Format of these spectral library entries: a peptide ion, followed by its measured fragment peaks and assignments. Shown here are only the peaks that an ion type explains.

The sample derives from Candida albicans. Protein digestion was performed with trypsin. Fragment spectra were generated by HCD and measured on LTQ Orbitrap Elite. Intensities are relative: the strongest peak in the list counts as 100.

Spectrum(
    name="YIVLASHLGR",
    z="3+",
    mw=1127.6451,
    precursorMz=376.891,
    mz_array=np.array([110.072, 112.088, 136.077, 158.093, 175.120, 232.142, 241.647, 249.161, 277.156, 285.162, 296.136, 320.682, 338.184, 345.226, 409.221, 426.758, 482.285, 569.318, 640.355, 753.441]),
    intensity_array=np.array([12, 5, 100, 7, 36, 6, 8, 30, 4, 8, 5, 8, 8, 9, 2, 2, 6, 16, 32, 12]),
    ion=["immonium H", "immonium R-17", "immonium Y", "y1-17", "y1", "y2", "y4^2+", "a2", "b2", "y5^2+", "internal-ASH", "y6^2+", "internal-SHL", "y3", "internal-LASH", "y8^2+", "y4", "y5", "y6", "y7"]
)
Confidence: almost certain, 99%

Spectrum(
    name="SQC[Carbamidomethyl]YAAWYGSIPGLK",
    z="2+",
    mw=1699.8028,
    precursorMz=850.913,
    mz_array=np.array([101.072, 129.103, 130.087, 133.044, 136.077, 147.114, 159.093, 199.073, 216.099, 260.199, 268.167, 317.220, 376.131, 395.141, 414.274, 466.176, 671.415, 834.481, 1020.558, 1091.597, 1162.640, 1325.696]),
    intensity_array=np.array([11, 27, 11, 18, 33, 19, 11, 5, 35, 6, 11, 6, 19, 16, 100, 5, 14, 14, 12, 10, 8, 5]),
    ion=["immonium Q", "y1-18", "y1-17", "immonium C(cam)", "immonium Y", "y1", "immonium W", "b2-17", "b2", "y2", "internal-IPG", "y3", "b3", "internal-C[Carbamidomethyl]YA", "y4", "internal-C[Carbamidomethyl]YAA", "y7", "y8", "y9", "y10", "y11", "y12"]
)
Confidence: almost certain, 99%

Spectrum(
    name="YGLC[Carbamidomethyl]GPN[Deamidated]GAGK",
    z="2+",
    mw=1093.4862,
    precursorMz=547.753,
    mz_array=np.array([129.103, 130.087, 133.044, 136.077, 147.114, 186.125, 193.098, 204.135, 221.093, 270.110, 275.172, 332.194, 334.176, 341.149, 381.168, 398.167, 430.142, 437.712, 447.221, 544.276, 601.298, 744.304, 761.329, 874.415, 931.434]),
    intensity_array=np.array([32, 8, 17, 100, 17, 4, 9, 12, 35, 6, 5, 23, 7, 3, 7, 5, 4, 2, 3, 15, 45, 8, 32, 6, 16]),
    ion=["y1-18", "y1-17", "immonium C(cam)", "immonium Y", "y1", "y2-18", "a2", "y2", "b2", "internal-GPN[Deamidated]", "y3", "y4", "b3", "internal-PN[Deamidated]GA", "y8^2+", "internal-PN[Deamidated]GAG", "internal-C[Carbamidomethyl]GPN[Deamidated]", "y9^2+", "y5", "y6", "y7", "y8-17", "y8", "y9", "y10"]
)
Confidence: almost certain, 99%